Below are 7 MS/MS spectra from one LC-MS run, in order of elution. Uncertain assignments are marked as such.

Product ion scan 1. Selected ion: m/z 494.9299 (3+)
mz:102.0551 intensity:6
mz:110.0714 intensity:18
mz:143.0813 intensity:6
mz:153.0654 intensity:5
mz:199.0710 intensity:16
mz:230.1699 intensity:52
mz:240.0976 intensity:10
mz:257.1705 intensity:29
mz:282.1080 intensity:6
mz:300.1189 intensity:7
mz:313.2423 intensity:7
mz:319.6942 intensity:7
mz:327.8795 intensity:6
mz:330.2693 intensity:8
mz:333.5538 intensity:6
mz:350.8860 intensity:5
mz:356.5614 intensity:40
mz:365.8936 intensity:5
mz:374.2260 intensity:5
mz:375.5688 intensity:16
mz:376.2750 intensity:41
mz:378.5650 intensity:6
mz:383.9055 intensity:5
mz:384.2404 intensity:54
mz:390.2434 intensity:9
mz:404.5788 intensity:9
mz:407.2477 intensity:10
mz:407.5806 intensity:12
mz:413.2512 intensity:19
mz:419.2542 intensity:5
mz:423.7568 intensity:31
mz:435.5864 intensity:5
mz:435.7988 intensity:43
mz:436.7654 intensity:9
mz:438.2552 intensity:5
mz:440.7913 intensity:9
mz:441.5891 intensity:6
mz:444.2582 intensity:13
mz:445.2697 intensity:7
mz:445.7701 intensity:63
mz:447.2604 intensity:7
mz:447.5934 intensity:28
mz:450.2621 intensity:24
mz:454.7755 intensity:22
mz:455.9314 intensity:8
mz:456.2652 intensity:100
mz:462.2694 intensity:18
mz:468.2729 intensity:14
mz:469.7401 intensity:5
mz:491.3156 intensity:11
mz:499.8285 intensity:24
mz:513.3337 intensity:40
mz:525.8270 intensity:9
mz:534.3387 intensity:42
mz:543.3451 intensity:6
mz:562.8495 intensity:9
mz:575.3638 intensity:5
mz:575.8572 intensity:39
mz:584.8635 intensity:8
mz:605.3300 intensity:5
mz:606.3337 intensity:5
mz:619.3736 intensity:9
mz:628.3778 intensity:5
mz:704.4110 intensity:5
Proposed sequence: [+42.0106]-SSTS[+79.9663]QK[+229.1629]HK[+229.1629]
Certainty: 50%
Other possibilities: [+42.0106]-SST[+79.9663]SQK[+229.1629]HK[+229.1629] (confidence 25%); [+42.0106]-SS[+79.9663]TSQK[+229.1629]HK[+229.1629] (confidence 20%)
The doubt is over which residue is modified.
From protein: Barrier-to-autointegration factor (banf1, Q6P026); Location: 2-9
Fragment assignments (best match): a1 = 102.0551, imm H = 110.0714, b2-H2O = 199.0710, whole tag = 230.1699, y2++ = 257.1705, b3-H2O = 300.1189, y1 = 376.2750, y3++ = 435.7988, parent-H3PO4+++ = 462.2694, y4-NH3++ = 491.3156, y4++ = 499.8285, y2 = 513.3337, y5-H3PO4++ = 534.3387, y6-H3PO4++ = 584.8635, y7-H3PO4++ = 628.3778

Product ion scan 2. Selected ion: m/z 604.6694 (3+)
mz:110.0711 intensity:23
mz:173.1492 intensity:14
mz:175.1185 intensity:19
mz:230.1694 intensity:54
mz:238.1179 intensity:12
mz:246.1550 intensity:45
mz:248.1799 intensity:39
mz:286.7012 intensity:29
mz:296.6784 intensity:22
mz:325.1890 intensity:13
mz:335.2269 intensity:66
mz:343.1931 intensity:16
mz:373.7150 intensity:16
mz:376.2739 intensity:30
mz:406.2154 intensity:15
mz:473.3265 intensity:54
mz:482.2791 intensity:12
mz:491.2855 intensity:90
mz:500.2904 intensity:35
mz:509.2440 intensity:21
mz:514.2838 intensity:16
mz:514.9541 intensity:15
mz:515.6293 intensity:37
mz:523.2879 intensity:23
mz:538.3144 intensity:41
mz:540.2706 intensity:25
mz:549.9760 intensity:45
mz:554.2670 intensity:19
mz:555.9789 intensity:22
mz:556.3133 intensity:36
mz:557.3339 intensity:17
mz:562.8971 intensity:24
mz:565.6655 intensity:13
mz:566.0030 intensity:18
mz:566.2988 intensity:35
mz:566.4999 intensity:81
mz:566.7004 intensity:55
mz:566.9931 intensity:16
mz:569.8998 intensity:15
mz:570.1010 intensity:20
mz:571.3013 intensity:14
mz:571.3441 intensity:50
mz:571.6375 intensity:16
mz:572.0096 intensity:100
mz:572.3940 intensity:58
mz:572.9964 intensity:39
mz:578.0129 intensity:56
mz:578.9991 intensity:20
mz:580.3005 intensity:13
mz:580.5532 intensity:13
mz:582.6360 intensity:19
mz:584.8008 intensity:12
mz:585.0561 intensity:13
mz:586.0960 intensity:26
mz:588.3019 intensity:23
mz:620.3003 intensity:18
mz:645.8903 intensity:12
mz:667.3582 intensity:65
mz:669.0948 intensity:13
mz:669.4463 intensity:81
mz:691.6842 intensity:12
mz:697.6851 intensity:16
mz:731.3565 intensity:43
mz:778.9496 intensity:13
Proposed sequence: [+229.1629]-RHS[+79.9663]GPPTTPPVK[+229.1629]
Certainty: 95%
Backbone bonds with an ion: 3 of 11; From protein: Paired amphipathic helix protein Sin3a (sin3ab, A0A8M3B4C3); Location: 432-443
Fragment assignments: imm H = 110.0711, whole tag = 230.1694, y3++ = 286.7012, b3-H3PO4++ = 296.6784, b4-H3PO4++ = 325.1890, y4++ = 335.2269, b5-H3PO4++ = 373.7150, y1 = 376.2739, b8-H3PO4++ = 523.2879, parent-H3PO4+++ = 572.0096, y3 = 572.3940, y4 = 669.4463

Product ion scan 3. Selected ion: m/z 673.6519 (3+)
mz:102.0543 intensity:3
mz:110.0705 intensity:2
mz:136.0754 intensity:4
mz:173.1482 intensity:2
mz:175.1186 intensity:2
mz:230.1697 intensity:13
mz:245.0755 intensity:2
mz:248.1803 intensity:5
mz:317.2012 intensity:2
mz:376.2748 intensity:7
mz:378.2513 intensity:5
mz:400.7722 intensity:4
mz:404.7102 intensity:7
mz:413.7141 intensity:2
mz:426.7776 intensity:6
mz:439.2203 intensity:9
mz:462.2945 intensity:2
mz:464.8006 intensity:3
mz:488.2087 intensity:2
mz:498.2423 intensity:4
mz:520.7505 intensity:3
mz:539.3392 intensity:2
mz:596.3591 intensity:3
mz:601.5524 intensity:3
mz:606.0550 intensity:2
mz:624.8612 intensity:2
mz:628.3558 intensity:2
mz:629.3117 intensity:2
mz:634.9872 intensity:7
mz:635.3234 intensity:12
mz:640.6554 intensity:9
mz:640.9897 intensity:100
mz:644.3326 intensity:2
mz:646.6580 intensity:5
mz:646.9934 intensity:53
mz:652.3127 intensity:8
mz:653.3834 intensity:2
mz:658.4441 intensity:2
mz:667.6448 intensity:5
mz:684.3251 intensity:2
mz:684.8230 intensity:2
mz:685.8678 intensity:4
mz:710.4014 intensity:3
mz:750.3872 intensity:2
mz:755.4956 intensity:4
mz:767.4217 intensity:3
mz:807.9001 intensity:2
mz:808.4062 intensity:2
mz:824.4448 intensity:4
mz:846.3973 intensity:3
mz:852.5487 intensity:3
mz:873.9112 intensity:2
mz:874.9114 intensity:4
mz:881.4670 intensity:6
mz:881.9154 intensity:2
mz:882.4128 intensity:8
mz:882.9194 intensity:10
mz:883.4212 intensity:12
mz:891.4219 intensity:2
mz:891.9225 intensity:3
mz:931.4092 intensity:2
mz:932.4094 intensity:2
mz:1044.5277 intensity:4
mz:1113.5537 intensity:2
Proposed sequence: [+229.1629]-SYGDRS[+79.9663]YGGGGGGYK[+229.1629]
Certainty: 99%
Backbone bonds with an ion: 12 of 14; From protein: Cold-inducible RNA-binding protein A (cirbpa, Q566W6); Location: 131-145
Fragment assignments: imm Y = 136.0754, whole tag = 230.1697, b1 = 317.2012, y1 = 376.2748, b5++ = 404.7102, b6-H3PO4++ = 439.2203, b6++ = 488.2087, b7-H3PO4++ = 520.7505, y2 = 539.3392, y3 = 596.3591, y11-H3PO4++ = 635.3234, parent-H3PO4+++ = 640.9897, b4 = 652.3127, y4 = 653.3834, parent-H2O+++ = 667.6448, y5 = 710.4014, y6 = 767.4217, b5 = 808.4062, y7 = 824.4448, y8 = 881.4670, y9 = 1044.5277, y10-H3PO4 = 1113.5537

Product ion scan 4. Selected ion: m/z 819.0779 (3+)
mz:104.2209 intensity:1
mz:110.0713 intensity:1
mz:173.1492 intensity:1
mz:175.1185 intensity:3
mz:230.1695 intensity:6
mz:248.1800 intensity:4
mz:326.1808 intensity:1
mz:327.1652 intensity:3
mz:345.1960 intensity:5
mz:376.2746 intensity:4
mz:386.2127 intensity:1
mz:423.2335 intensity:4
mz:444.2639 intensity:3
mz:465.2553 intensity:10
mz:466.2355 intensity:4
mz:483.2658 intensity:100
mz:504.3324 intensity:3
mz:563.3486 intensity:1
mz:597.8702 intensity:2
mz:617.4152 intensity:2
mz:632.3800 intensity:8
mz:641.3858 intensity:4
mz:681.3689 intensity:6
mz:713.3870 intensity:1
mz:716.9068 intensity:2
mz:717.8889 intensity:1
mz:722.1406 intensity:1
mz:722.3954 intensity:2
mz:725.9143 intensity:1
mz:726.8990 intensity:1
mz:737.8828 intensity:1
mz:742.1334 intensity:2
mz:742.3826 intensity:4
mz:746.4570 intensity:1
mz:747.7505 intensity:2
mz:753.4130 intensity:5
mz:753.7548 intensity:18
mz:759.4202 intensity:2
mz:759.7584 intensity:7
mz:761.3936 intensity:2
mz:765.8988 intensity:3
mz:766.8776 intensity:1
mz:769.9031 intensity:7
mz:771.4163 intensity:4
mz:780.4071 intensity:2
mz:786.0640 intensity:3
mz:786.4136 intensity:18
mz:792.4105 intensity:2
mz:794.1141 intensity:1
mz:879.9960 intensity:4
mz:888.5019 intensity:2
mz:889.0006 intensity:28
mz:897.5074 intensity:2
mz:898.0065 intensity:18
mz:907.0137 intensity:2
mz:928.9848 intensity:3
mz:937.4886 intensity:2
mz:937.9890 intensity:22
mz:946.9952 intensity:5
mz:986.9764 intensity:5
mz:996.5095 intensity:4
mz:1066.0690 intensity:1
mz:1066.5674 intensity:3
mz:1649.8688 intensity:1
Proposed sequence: [+229.1629]-DVPARS[+79.9663]K[+229.1629]S[+79.9663]PISTDPPGGR
Certainty: 75%
Other possibilities: [+229.1629]-DVPARS[+79.9663]K[+229.1629]SPIS[+79.9663]TDPPGGR (confidence 5%)
The doubt is over which residue is modified.
From protein: Serine/arginine repetitive matrix protein 2 isoform X1 (srrm2, A0A8M9PZ27); Location: 1105-1122
Fragment assignments (best match): y1 = 175.1185, whole tag = 230.1695, b1 = 345.1960, y4 = 386.2127, b2 = 444.2639, y5-NH3 = 466.2355, y5 = 483.2658, b7-H3PO4++ = 597.8702, b8-H3PO4++ = 681.3689, parent-H3PO4+++ = 786.4136, b13-H3PO4++ = 937.9890, b13++ = 986.9764, y10 = 996.5095

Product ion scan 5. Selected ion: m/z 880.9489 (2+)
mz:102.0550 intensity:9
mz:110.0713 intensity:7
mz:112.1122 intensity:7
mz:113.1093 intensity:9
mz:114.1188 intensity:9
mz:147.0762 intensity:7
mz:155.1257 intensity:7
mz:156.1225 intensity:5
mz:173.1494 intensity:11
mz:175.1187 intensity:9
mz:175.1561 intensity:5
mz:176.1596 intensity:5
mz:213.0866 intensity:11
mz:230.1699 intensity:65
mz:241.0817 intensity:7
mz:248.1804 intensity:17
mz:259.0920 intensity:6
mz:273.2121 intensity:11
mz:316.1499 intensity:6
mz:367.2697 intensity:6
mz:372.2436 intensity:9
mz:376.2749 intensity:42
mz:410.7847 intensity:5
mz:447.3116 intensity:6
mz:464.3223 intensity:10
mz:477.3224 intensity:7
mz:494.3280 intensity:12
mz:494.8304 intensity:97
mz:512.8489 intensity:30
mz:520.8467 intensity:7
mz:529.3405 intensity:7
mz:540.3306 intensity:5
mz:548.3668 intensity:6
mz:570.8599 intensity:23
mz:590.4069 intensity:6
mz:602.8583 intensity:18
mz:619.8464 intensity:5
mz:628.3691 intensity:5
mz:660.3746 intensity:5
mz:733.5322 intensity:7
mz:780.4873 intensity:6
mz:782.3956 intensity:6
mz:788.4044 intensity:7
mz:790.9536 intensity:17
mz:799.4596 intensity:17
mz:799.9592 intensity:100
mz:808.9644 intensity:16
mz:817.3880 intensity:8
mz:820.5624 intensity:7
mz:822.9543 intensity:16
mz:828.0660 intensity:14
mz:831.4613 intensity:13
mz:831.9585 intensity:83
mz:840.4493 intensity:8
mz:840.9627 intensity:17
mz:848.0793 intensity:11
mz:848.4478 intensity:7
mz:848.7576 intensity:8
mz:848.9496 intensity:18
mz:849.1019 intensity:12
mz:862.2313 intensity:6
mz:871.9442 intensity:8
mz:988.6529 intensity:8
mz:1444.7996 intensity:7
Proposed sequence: [+42.0106]-TSLDM[+15.9949]S[+79.9663]PASK[+229.1629]K[+229.1629]
Certainty: 99%
Backbone bonds with an ion: 4 of 10; From protein: Proteasome activator complex subunit 1 (psme1, Q9PTH5); Location: 2-12
Fragment assignments: b2-H2O = 213.0866, whole tag = 230.1699, internal SLD = 316.1499, y1 = 376.2749, y5++ = 494.8304, y6-H3PO4++ = 529.3405, y7-H3PO4++ = 602.8583, y8-H3PO4++ = 660.3746, y2 = 733.5322, y3 = 820.5624, parent-H3PO4++ = 831.9585, parent-CH4SO++ = 848.9496, parent-H2O++ = 871.9442, y5 = 988.6529

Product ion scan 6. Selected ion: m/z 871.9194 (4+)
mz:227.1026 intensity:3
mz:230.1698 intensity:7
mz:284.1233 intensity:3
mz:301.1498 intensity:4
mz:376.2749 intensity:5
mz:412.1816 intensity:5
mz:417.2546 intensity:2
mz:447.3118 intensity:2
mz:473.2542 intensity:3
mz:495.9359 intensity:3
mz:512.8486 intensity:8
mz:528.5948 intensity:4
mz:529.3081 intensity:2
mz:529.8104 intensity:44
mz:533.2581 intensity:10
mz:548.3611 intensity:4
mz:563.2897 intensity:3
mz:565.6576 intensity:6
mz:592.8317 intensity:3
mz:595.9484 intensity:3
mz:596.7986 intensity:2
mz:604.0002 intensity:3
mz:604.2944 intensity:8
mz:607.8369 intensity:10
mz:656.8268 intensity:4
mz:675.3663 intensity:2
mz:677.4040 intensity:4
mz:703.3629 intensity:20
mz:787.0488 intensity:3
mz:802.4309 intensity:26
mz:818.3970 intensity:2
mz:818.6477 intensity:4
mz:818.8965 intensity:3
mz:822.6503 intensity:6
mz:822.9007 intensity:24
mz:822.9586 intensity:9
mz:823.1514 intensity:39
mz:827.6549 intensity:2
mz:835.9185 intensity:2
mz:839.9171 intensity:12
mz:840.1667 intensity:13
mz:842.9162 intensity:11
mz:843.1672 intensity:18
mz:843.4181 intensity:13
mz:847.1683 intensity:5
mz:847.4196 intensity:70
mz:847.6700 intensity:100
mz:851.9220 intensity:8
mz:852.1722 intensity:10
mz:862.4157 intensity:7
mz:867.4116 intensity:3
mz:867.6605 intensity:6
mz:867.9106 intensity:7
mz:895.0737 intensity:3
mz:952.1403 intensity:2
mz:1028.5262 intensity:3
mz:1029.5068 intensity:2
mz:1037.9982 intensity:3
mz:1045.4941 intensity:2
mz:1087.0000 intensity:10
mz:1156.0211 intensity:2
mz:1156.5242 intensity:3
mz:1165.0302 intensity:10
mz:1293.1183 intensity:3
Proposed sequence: [+229.1629]-GMDAVVPEGQVGSQDSDRDSS[+79.9663]PQRETAK[+229.1629]
Certainty: 90%
Other possibilities: [+229.1629]-GMDAVVPEGQVGSQDSDRDS[+79.9663]SPQRETAK[+229.1629] (confidence 10%)
The doubt is over which residue is modified.
Backbone bonds with an ion: 14 of 27; From protein: Lariat debranching enzyme (dbr1, Q7T3E4); Location: 453-480
Fragment assignments (best match): internal PE = 227.1026, whole tag = 230.1698, internal PEG = 284.1233, y1 = 376.2749, internal PEGQ = 412.1816, y5++ = 417.2546, y2 = 447.3118, y11+++ = 528.5948, y7++ = 529.8104, b3 = 533.2581, y3 = 548.3611, y13+++ = 595.9484, b4 = 604.2944, y9-H3PO4++ = 607.8369, y9++ = 656.8268, a5 = 675.3663, y4 = 677.4040, b5 = 703.3629, b6 = 802.4309, parent-H3PO4++++ = 847.4196, parent-H3PO4++++ 13C = 847.6700, parent-H2O++++ = 867.4116, parent-NH3++++ = 867.6605, parent-NH3++++ 13C = 867.9106, y22+++ = 895.0737, b8 = 1028.5262, y17-H3PO4++ = 1037.9982, b19++ = 1087.0000, b21-H3PO4++ = 1165.0302, y22-H3PO4++ = 1293.1183

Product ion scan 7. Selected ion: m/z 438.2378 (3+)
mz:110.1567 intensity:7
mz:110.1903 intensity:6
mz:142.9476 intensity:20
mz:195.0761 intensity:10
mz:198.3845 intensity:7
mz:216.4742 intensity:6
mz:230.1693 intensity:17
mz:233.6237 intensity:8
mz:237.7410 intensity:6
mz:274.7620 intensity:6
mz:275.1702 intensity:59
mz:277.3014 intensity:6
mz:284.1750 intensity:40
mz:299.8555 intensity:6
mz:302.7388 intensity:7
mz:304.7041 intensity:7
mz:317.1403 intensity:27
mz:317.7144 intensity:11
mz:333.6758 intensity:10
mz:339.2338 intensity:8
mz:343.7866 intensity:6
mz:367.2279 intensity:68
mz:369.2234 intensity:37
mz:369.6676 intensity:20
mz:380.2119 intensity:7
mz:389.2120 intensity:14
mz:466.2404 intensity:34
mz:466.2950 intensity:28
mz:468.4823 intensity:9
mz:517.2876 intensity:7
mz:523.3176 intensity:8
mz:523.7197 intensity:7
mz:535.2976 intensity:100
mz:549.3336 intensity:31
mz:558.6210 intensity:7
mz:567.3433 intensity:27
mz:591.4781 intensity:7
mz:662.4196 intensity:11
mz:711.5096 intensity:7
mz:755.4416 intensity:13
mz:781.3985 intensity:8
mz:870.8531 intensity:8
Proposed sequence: [+229.1629]-HVTLPS[+79.9663]PPR
Certainty: 98%
Backbone bonds with an ion: 5 of 8; From protein: E3 ubiquitin-protein ligase UBR4 isoform X1 (ubr4, A0AC58IL79); Location: 2778-2786
Fragment assignments: whole tag = 230.1693, b3-H2O++ = 275.1702, b3++ = 284.1750, y5++ = 317.1403, a1 = 339.2338, b1 = 367.2279, y3 = 369.2234, b2 = 466.2950, y5-H3PO4 = 535.2976, b3-H2O = 549.3336, b3 = 567.3433, b4-H2O = 662.4196

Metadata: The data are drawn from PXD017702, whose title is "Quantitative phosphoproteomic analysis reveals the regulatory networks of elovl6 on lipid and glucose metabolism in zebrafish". In terms of species, the sample is from Danio rerio. Sample conditions: material: liver; extract: IMAC phosphopeptide enrichment; tmt mix: wild type and elovl6 knockout livers. For digestion, trypsin was used. Peptides were fragmented with HCD and the spectra were recorded on Q Exactive Plus.